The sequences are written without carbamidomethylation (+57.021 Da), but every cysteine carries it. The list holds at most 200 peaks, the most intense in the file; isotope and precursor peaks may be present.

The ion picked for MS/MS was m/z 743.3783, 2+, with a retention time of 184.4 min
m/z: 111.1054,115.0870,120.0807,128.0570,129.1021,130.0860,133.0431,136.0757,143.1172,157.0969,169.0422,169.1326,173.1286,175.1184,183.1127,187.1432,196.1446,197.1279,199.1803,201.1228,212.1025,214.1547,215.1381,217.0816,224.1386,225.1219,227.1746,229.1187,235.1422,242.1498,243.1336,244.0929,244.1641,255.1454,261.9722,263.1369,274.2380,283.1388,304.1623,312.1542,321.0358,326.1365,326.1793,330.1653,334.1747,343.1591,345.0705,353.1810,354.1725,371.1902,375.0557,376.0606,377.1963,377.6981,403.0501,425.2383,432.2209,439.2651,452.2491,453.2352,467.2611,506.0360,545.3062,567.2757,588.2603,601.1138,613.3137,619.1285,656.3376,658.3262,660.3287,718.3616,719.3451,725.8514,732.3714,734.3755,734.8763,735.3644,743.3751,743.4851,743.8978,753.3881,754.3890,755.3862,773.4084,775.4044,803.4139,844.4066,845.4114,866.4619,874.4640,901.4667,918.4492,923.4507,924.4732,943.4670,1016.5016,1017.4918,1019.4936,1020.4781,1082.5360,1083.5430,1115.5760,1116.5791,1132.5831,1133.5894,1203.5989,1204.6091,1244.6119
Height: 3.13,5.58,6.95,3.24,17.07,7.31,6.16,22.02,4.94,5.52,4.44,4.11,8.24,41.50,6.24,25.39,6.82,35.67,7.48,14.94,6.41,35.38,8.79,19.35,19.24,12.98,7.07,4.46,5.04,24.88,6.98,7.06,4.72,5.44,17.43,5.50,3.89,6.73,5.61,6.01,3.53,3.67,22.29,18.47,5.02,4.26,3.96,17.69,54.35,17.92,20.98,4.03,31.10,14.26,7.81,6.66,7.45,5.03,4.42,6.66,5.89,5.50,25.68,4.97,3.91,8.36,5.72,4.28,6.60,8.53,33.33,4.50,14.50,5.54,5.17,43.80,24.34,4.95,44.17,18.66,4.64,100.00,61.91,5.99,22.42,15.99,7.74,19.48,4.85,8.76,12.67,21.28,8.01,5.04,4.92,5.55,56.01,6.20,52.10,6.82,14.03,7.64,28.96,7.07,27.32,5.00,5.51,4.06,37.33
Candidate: GGPAAITDANLCLGR (99%)
Modified residues: only the fixed ones
Backbone bonds with an ion: 8 of 14
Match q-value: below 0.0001
Precursor neutral mass: 1484.742 Da
Stretches of unproven order: G1-P3, N10-G14
Peaks accounted for:
175.1184: y1
732.3714: y6
803.4139: y7
918.4492: y8
1019.4936: y9
1132.5831: y10
1203.5989: y11
212.1025: b3
283.1388: b4
354.1725: b5
467.2611: b6
255.1454: a4
326.1793: a5
439.2651: a6
734.3755: precursor-18(2+)
743.3751: precursor(2+)
133.0431: imm. C(cam)
734.8763: precursor-18(2+) M+1
1133.5894: y10 M+1
1204.6091: y11 M+1

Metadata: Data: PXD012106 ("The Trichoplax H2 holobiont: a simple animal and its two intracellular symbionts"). Taxonomy: Trichoplax sp. H2. Sample conditions: material: whole animals. The enzyme used for digestion was trypsin. The instrument was Q Exactive, and the fragmentation method was HCD.